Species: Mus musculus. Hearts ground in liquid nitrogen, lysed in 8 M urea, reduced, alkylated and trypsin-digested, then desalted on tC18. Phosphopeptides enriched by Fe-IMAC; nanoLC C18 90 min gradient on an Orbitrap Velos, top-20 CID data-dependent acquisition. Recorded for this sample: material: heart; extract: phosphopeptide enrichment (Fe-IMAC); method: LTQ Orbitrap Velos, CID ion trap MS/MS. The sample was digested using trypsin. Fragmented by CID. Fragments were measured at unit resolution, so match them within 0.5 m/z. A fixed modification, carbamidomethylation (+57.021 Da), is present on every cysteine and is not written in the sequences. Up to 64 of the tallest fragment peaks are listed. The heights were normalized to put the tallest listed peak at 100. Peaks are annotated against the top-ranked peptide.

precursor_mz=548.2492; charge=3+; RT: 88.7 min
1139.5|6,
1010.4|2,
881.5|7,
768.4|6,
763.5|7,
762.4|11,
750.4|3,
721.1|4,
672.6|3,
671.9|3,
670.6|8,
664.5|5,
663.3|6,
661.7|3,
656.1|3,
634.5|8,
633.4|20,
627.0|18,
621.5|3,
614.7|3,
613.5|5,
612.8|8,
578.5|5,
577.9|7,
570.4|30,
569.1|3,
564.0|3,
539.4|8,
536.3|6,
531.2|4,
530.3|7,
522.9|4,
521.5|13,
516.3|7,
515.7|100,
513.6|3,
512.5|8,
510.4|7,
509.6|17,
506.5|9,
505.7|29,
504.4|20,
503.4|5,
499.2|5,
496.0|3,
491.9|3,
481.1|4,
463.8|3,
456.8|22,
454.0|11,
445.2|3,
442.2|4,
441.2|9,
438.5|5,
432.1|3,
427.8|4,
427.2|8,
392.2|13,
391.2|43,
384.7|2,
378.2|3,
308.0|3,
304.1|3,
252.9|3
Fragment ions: 515.7 [precursor-H3PO4^3+]; 391.2 [y_3]; 570.4 [b_9^2+]; 505.7 [b_8^2+]; 456.8 [b_8-H3PO4^2+]; 633.4 [y_5]; 504.4 [y_4]; 627.0 [b_10^2+]; 392.2 [y_3 isotope]; 521.5 [b_9-H3PO4^2+]; 762.4 [y_6]; 441.2 [b_7^2+]; 634.5 [y_5 isotope]; 670.6 [b_11^2+]; 881.5 [b_7]; 577.9 [b_10-H3PO4^2+]; 763.5 [y_6 isotope]; 1139.5 [b_9]; 768.4 [b_6]; 438.5 [y_7^2+]; 721.1 [y_11^2+]; 671.9 [y_11-H3PO4^2+]; 750.4 [b_6-H2O]; 621.5 [b_11-H3PO4^2+]; 1010.4 [b_8]; 384.7 [b_6^2+]
Peptide: SDLS[+79.9663]RELEEISER
How sure: 0.85
Could also be: S[+79.9663]DLSRELEEISER (0.10)
The site of the modification is ambiguous.
Monoisotopic mass: 1641.7247 Da
Precursor error: +0.6 ppm
Observed mass: 1641.726 Da
Residues whose order the peaks leave open: S1-D2, L3-E6, E12-R13